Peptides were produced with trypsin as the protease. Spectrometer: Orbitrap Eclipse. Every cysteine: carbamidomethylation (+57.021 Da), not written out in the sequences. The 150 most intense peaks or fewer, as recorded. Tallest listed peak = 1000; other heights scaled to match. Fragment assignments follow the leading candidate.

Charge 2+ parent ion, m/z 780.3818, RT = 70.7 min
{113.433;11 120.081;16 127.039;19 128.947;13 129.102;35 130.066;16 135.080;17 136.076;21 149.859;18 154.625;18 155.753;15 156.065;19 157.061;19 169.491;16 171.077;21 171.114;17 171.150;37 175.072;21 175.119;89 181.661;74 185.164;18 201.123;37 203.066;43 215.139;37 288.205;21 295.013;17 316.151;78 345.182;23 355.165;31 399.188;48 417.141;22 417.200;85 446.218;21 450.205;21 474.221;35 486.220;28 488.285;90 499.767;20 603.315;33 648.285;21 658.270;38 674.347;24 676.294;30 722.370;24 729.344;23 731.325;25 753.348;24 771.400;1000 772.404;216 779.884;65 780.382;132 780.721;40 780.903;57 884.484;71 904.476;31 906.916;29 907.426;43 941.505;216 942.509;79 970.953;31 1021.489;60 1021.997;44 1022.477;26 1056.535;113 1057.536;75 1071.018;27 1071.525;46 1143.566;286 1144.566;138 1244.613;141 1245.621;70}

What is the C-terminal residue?
Arginine, written R.

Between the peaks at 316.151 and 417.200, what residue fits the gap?
The step is 101.049; threonine (T) has residue mass 101.048 and matches it.

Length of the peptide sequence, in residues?
Length: 15 residues.

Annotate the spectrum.
m/z 175.119: y1+
m/z 488.285: y4+
m/z 603.315: y5+
m/z 674.347: y6+
m/z 771.400: y7+
m/z 884.484: y8+
m/z 941.505: y9+
m/z 1056.535: y10+
m/z 1143.566: y11+
m/z 1244.613: y12+
m/z 203.066: b2+
m/z 316.151: b3+
m/z 417.200: b4+
m/z 399.188: b4-H2O+
m/z 486.220: b5-H2O+
m/z 658.270: b7-H2O+
m/z 175.072: a2+
m/z 780.382: p++
m/z 171.114: int GL
m/z 215.139: int LT
m/z 772.404: y7+ 13C
m/z 942.509: y9+ 13C
m/z 1057.536: y10+ 13C
m/z 1144.566: y11+ 13C
m/z 1245.621: y12+ 13C

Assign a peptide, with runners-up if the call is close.
SDLTSDGLPADAIER [near certain]